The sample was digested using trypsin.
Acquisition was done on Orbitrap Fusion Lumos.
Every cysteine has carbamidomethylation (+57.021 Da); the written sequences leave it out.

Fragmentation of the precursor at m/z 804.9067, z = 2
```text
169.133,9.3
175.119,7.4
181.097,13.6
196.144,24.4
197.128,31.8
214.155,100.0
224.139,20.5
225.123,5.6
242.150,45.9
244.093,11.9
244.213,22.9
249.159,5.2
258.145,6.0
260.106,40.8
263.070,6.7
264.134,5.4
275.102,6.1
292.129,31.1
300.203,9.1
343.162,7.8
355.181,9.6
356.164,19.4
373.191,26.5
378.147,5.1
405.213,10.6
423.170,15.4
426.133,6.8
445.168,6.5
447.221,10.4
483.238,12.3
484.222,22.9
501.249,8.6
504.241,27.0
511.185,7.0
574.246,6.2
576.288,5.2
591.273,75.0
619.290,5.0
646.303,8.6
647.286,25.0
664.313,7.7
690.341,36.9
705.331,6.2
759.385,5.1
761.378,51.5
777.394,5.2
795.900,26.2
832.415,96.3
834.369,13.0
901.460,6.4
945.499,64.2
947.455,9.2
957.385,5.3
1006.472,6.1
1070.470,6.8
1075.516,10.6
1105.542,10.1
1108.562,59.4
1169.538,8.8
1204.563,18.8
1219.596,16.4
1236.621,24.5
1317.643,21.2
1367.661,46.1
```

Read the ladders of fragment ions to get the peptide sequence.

For the precursor at m/z 804.9067 in charge state 2+, the neutral mass is 1607.799 Da.

y series, read from the C-terminus, starting from water plus a proton (19.018):
y ion 447.221: +428.203 = an unassigned stretch
y ion 504.241: +57.020 = G
y ion 591.273: +87.032 = S
y ion 690.341: +99.068 = V
y ion 761.378: +71.037 = A
y ion 832.415: +71.037 = A
y ion 945.499: +113.084 = L/I
y ion 1108.562: +163.063 = Y
y ion 1236.621: +128.059 = Q
y ion 1367.661: +131.040 = M
Gap from the last y ion to MH+: 241.15 = perhaps L/I + Q (order unknown)

The b-ion series, read from the N-terminus, with a start of 1.007 (one proton):
b2 242.150: +241.143 = perhaps L/I + Q (order unknown)
b3 373.191: +131.041 = M
b4 501.249: +128.058 = Q
b5 664.313: +163.064 = Y
b6 777.394: +113.081 = L/I

Sequence with mass gaps: (241.143 Da)MQYLAAVSG(428.203 Da). Mass does not tell L from I, so L stands for either.

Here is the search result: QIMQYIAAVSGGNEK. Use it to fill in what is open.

Gap 241.143 -> QI (241.143)
Gap 428.203 -> GNEK (428.202)
The peptide's calculated mass is 1607.798 Da.

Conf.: 99%
Fragment assignments:
| m/z | ion |
|---|---|
| 447.221 | y4 |
| 504.241 | y5 |
| 591.273 | y6 |
| 690.341 | y7 |
| 761.378 | y8 |
| 832.415 | y9 |
| 945.499 | y10 |
| 1108.562 | y11 |
| 1236.621 | y12 |
| 1367.661 | y13 |
| 242.150 | b2 |
| 373.191 | b3 |
| 501.249 | b4 |
| 664.313 | b5 |
| 777.394 | b6 |
| 258.145 | y2-H2O |
| 574.246 | y6-NH3 |
| 224.139 | b2-H2O |
| 225.123 | b2-NH3 |
| 355.181 | b3-H2O |
| 356.164 | b3-NH3 |
| 483.238 | b4-H2O |
| 484.222 | b4-NH3 |
| 646.303 | b5-H2O |
| 647.286 | b5-NH3 |
| 759.385 | b6-H2O |
| 901.460 | b8-H2O |
| 214.155 | a2 |
| 795.900 | precursor-H2O++ |
| 260.106 | internal MQ |
| 264.134 | internal QY-CO |
| 292.129 | internal QY |
| 405.213 | internal QYI |
| 423.170 | internal MQY |
Probable second peptide in the scan: ENVVVIDM(+15.99)WYGNR, charge 2, m/z 805.89; its peaks: y1 175.119, b2 244.093, b3 343.162, y7 957.385, y8 1070.470, y9 1169.538